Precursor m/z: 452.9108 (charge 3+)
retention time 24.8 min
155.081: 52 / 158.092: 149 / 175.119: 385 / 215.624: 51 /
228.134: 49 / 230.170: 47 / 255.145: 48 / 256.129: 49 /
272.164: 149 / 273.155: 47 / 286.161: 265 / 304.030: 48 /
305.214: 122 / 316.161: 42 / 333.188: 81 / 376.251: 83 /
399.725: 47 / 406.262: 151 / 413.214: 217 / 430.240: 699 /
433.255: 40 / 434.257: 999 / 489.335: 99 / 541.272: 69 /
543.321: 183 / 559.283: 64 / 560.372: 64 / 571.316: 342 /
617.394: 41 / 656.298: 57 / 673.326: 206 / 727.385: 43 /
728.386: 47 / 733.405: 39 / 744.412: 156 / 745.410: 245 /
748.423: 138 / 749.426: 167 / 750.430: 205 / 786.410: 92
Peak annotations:
175.119  y_1 +R
333.188  y_3 +GT
430.240  y_4 +P
215.624  y_4++
559.283  y_5 +E
673.326  y_6 +N
786.410  y_7 +L
434.257  b_1 +[TMTpro]-E
571.316  b_2 +H
286.161  b_2++
399.725  b_4++ +LN
158.092  y_1-NH3
316.161  y_3-NH3
413.214  y_4-NH3
541.272  y_5-H2O
656.298  y_6-NH3
406.262  a_1
543.321  a_2
155.081  internal PG
228.134  internal LN
256.129  internal PGT
305.214  intact tag
Suggested sequence: [TMTpro]-EHLNEPGTR (99%)
Formula: C51[13C]7H94N16[15N]2O19; Bond coverage: 7 of 8; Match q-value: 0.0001; Species: Rattus norvegicus; Neutral mass: 1355.711 Da

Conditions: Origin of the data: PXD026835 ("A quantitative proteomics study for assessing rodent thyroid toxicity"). Origin (species): Rattus norvegicus. Proteolysis was carried out with trypsin. Instrument used: Q Exactive HF. Fragmentation used: HCD.